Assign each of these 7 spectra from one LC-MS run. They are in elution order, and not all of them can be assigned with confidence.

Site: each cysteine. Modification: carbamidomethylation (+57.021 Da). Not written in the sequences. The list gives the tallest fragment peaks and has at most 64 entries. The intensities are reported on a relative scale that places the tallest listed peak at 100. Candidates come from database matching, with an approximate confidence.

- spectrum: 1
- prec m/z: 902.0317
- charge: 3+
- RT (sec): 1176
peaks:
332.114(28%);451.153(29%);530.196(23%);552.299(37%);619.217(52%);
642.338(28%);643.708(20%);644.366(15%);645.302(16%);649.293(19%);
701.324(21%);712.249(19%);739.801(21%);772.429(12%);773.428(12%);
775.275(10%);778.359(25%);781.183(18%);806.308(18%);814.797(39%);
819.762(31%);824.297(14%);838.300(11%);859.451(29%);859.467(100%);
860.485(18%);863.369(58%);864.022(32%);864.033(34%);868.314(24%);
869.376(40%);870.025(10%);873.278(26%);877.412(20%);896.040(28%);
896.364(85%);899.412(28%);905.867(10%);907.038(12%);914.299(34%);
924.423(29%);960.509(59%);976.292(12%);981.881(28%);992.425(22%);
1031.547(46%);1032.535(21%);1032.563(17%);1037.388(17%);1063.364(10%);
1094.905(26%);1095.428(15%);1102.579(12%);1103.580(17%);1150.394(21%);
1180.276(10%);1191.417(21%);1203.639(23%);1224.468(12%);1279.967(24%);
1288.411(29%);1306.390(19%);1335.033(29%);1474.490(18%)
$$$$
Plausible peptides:
1) MAEESSSSSSSS[+79.9663]S[+79.9663]PTAATSQQQQLK (confidence 10%)
2) MAEES[+79.9663]SSSSSSSS[+79.9663]PTAATSQQQQLK (confidence 5%)
3) MAEESSSSS[+79.9663]SSSS[+79.9663]PTAATSQQQQLK (confidence 5%)
4) MAEES[+79.9663]SSSSSSS[+79.9663]SPTAATSQQQQLK (confidence 5%)
Annotated peaks for the first candidate:
- 644.366: y5
- 772.429: y6 +Q
- 859.467: y7 +S
- 960.509: y8 +T
- 1031.547: y9 +A
- 1102.579: y10 +A
- 1203.639: y11 +T
- 642.338: y12-NH3++
- 899.412: y17-H3PO4++
- 530.196: b5-H2O
- 1306.390: b13-H3PO4
- 869.376: precursor-H3PO4+++
- 896.040: precursor-H2O+++
- 896.364: precursor-NH3+++

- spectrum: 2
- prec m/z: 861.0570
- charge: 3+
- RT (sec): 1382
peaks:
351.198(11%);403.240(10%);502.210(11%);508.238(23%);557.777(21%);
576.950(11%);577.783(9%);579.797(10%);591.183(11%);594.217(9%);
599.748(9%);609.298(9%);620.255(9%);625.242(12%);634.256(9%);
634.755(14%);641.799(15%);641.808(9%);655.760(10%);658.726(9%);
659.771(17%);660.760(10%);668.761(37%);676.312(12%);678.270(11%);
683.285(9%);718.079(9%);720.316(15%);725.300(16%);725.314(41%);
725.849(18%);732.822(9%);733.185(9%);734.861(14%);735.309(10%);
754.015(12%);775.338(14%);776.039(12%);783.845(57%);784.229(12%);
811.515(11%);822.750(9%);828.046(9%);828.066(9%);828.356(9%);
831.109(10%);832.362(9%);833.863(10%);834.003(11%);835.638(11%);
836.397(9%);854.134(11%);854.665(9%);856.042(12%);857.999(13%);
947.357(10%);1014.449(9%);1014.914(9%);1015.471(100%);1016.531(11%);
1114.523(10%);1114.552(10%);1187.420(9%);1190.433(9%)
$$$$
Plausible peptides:
1) EAAEQAERSQS[+79.9663]SIVPEEEQAANK (confidence 30%)
2) EAAEQAERS[+79.9663]QSSIVPEEEQAANK (confidence 25%)
3) EAAEQAERSQSS[+79.9663]IVPEEEQAANK (confidence 10%)
Annotated peaks for the first candidate:
- 1015.471: y9
- 508.238: y9++
- 1114.523: y10 +V
- 557.777: y10++
- 634.256: b11++
- 783.845: b14++ +SIV
- 832.362: b15++ +P
- 732.822: y13-NH3++
- 625.242: b11-H2O++
- 668.761: b12-H2O++
- 725.300: b13-H2O++
- 734.861: b14-H3PO4++
- 775.338: b14-NH3++

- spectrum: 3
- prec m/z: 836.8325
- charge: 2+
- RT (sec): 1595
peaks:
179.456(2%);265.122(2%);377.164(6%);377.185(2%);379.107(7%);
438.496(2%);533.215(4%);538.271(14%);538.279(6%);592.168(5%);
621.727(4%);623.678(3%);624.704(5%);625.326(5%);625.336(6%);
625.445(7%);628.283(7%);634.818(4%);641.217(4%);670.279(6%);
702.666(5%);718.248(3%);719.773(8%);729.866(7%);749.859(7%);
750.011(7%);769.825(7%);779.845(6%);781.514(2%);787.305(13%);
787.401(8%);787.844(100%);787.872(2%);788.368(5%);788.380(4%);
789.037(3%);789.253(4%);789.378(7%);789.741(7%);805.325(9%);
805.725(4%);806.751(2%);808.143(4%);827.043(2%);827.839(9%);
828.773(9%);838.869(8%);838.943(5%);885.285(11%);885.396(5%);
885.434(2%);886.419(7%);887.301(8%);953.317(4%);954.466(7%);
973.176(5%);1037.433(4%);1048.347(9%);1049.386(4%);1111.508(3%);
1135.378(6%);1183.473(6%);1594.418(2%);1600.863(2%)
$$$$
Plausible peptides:
1) LTWHSYPS[+79.9663]EDDDK (confidence 90%)
Elemental formula: C70H98N17O29P
Precursor mass error: +3.0 ppm
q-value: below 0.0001
Annotated peaks:
- 377.164: y3 +DDK
- 885.285: y7
- 1048.347: y8 +Y
- 1135.378: y9 +S
- 538.279: b4
- 788.368: b6 +SY
- 787.305: y7-H3PO4
- 787.844: precursor-H3PO4++

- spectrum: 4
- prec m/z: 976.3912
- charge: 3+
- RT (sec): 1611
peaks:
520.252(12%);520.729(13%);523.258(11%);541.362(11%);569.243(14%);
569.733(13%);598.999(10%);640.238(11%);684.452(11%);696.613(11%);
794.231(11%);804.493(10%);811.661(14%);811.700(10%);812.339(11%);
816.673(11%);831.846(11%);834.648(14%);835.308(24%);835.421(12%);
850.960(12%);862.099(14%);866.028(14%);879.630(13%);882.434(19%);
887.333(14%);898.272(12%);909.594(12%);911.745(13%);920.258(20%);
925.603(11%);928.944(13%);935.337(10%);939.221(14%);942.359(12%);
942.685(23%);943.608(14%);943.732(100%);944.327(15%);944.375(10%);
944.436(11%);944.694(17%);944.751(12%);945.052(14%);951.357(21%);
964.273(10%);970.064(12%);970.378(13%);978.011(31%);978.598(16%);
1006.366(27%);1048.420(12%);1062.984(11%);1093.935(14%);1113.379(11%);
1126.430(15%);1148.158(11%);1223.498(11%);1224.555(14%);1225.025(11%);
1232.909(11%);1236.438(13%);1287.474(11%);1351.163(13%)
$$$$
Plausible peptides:
1) RGAAS[+79.9663]QARGSDS[+79.9663]EDGEFEIQAEDDAR (confidence 40%)
2) RGAASQARGS[+79.9663]DS[+79.9663]EDGEFEIQAEDDAR (confidence 20%)
Annotated peaks for the first candidate:
- 812.339: y14++
- 569.243: b11++
- 1126.430: b20++
- 887.333: y15-NH3++
- 520.252: b11-H3PO4++
- 1287.474: b12-NH3
- 943.732: precursor-H3PO4+++
- 970.378: precursor-H2O+++

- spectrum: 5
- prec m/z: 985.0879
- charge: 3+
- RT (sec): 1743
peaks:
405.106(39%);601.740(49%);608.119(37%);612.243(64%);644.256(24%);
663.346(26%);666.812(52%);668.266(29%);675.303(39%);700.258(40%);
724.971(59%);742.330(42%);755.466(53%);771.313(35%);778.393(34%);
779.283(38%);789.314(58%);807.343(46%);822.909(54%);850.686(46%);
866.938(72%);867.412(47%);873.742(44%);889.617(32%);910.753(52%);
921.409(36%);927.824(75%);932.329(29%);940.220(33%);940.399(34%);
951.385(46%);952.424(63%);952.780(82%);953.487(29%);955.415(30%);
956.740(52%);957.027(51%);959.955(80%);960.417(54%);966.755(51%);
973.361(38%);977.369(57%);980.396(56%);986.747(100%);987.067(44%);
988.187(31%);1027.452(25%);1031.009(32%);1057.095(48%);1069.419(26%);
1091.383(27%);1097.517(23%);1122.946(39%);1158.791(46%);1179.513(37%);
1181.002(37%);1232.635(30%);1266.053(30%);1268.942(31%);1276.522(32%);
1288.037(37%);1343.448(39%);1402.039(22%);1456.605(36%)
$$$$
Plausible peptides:
1) RAPS[+79.9663]TS[+79.9663]PSFEGTQETYTVAHEENVR (confidence 45%)
2) RAPST[+79.9663]S[+79.9663]PSFEGTQETYTVAHEENVR (confidence 25%)
3) RAPSTS[+79.9663]PS[+79.9663]FEGTQETYTVAHEENVR (confidence 10%)
Annotated peaks for the first candidate:
- 953.487: y8
- 867.412: y15++
- 1097.517: y19++
- 1181.002: y20++ +S[+79.9663]
- 1091.383: b9
- 1266.053: y22-H3PO4++
- 952.424: precursor-H3PO4+++

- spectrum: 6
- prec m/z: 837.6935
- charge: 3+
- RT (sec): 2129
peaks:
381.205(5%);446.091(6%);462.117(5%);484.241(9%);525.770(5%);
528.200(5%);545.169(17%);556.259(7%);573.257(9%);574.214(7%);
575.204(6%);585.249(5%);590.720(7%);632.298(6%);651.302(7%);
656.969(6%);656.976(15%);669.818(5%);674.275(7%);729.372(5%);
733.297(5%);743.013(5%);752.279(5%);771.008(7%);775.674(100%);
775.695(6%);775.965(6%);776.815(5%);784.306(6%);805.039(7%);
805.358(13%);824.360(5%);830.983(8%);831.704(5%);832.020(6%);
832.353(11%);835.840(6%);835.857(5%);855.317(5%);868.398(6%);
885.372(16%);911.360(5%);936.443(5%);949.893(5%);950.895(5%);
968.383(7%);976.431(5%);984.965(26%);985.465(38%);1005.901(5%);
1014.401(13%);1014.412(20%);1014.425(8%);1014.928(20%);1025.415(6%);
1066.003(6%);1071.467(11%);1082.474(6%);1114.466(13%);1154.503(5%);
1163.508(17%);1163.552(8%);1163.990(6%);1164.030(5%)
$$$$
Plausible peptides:
1) DAPSLEEVEGHVADGS[+79.9663]ATEMGTTK (confidence 40%)
2) DAPSLEEVEGHVADGSAT[+79.9663]EMGTTK (confidence 30%)
3) DAPSLEEVEGHVADGSATEMGT[+79.9663]TK (confidence 10%)
4) DAPSLEEVEGHVADGSATEMGTT[+79.9663]K (confidence 5%)
Annotated peaks for the first candidate:
- 674.275: y13++
- 835.840: y16++ +EGH
- 885.372: y17++ +V
- 949.893: y18++ +E
- 1014.412: y19++ +E
- 1114.466: y21++ +SL
- 484.241: b5
- 632.298: b12++
- 1005.901: y19-NH3++
- 1154.503: y22-NH3++
- 805.039: precursor-H3PO4+++
- 832.020: precursor-NH3+++
- 832.353: precursor-NH3+++ M+1

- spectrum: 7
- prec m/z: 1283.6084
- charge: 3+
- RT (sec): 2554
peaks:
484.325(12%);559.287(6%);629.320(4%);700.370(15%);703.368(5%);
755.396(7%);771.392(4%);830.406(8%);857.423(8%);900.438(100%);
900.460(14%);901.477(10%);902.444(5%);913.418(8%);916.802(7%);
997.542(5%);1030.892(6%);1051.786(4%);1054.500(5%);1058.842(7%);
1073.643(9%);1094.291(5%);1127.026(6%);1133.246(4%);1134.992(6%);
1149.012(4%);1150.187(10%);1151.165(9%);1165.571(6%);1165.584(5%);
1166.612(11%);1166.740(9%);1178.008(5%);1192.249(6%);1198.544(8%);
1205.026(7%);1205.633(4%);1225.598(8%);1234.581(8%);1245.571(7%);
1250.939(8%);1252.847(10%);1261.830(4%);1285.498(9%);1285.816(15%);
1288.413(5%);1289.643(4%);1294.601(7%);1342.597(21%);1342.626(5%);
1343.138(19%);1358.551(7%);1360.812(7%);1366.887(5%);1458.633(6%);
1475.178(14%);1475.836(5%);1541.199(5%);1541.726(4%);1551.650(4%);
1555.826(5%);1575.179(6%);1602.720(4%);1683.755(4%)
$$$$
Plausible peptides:
1) TAATAAAAAAEPPAPPPPPPPEEDPEQDS[+79.9663]GPEDLPLVR (confidence 60%)
Annotated peaks:
- 484.325: y4
- 1245.571: y22++
- 1342.597: y24++ +PP
- 1475.178: y27++ +PPA
- 629.320: b8
- 700.370: b9 +A
- 771.392: b10 +A
- 900.438: b11 +E
- 1165.584: b14 +PPA
- 1250.939: precursor-H3PO4+++

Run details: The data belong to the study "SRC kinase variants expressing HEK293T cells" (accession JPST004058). Sample source (organism): Homo sapiens. Conditions of this sample: strain: HEK293T; material: cell lysate; extract: TiO2 phosphopeptide enrichment; genotype: GFP only (control). Enzymatic digestion was performed using trypsin.